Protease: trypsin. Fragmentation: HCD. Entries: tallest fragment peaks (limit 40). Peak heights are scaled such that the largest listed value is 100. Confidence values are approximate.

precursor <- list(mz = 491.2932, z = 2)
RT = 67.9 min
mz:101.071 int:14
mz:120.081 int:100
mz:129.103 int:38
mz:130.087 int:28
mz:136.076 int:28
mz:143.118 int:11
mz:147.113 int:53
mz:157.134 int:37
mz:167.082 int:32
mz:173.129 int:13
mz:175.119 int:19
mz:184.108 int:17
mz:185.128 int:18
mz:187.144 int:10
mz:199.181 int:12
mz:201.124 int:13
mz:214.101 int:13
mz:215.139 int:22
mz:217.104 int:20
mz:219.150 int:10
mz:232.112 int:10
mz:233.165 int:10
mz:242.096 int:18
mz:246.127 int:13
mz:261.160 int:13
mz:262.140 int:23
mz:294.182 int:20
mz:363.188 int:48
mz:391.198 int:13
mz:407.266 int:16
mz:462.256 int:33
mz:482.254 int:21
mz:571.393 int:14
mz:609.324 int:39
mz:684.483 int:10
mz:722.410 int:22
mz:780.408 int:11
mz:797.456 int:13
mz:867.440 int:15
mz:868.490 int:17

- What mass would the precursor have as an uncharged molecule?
  The calculation (m/z − 1.00728) × 2 returns 980.572 Da.

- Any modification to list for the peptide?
  None.

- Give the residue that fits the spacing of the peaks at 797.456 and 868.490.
  The spacing of 71.034 matches alanine (A), whose residue mass is 71.037.

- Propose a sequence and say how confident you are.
  LANYILFK
Reliability: very high, 99%

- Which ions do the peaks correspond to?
  * 120.081 = imm. F
* 129.103 = y1-H2O
* 130.087 = y1-NH3
* 136.076 = imm. Y
* 147.113 = y1
* 157.134 = a2
* 185.128 = b2
* 294.182 = y2
* 391.198 = int. NYI
* 407.266 = y3
* 797.456 = y6
* 868.490 = y7

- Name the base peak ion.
  The peak at m/z 120.081 belongs to imm. F, i.e. the immonium ion of phenylalanine.